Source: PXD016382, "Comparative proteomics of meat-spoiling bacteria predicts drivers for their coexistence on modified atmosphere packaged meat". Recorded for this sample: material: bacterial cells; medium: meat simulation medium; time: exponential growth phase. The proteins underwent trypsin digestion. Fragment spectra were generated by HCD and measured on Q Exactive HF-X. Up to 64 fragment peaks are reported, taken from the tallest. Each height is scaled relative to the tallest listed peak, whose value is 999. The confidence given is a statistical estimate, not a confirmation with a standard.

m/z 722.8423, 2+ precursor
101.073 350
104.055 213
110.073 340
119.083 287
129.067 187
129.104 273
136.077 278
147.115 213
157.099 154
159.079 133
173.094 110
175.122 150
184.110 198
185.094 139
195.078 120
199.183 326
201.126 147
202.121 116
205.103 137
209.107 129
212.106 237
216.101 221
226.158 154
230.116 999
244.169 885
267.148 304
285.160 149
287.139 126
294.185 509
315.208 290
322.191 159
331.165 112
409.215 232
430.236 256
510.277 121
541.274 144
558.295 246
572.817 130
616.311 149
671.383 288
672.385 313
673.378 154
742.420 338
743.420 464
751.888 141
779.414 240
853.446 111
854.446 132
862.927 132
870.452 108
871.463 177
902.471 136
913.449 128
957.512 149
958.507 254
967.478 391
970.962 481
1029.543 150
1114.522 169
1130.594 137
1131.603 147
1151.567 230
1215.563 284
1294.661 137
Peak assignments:
  101.073 imm(Q)
  104.055 imm(M)
  175.122 y1
  202.121 a2
  212.106 b2-H2O
  230.116 b2
  322.191 y2
  331.165 b3
  779.414 y6
  967.478 y8
  1114.522 y9
  1151.567 y10-CH4SO
  1215.563 y10
Interpretation: TQTM(+15.99)GMSEQIFR - very high
Monoisotopic mass: 1443.6486 Da; Matched intensity: 25%; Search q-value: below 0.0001; Precursor neutral mass: 1443.670 Da; Residues whose order the peaks leave open: T1-Q2, G5-M6, S7-I10
Another precursor seems to contribute: AGTMTTVHAYTASQALQDAPK (3+), giving b2 129.067, y1 147.115, y2 244.169, y3 315.208, y4 430.236, y5 558.295, y6 671.383, y7 742.420, y9 957.512